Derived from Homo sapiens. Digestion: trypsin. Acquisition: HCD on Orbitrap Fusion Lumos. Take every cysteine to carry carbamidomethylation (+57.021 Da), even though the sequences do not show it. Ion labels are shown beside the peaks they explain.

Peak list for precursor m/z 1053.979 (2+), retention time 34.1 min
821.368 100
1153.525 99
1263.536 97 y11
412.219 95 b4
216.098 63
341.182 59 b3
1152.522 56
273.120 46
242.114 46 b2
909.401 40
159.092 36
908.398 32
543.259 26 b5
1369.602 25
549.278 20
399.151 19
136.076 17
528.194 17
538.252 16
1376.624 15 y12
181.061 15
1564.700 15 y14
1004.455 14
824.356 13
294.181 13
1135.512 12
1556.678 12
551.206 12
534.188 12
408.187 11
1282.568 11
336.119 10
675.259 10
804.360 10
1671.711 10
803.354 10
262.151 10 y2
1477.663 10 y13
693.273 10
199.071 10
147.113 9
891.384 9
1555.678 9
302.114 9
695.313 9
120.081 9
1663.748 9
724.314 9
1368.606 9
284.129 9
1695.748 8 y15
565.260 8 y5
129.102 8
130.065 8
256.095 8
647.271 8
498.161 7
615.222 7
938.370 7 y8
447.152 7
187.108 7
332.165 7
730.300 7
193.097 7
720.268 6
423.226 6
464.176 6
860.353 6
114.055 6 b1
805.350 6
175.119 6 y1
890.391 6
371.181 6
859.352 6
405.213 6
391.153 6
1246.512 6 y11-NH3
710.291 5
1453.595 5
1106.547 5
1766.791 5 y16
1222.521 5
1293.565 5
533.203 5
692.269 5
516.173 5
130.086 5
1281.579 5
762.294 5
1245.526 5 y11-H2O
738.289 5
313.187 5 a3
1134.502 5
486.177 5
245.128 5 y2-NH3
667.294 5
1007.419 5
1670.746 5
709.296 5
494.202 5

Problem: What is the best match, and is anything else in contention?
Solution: {"[Acetyl]-AQVAMSTLPVEDEESSESR": 0.99}
Probably co-isolated: SQGYDWSEPFSPGEDEFK, 2+, precursor 1052.94. Ions: 147.113: y1 | 216.098: b2 | 273.120: b3 | 294.181: y2 | 423.226: y3 | 538.252: y4 | 551.206: b5 | 667.294: y5 | 724.314: y6 | 821.368: y7 | 908.398: y8 | 1152.522: y10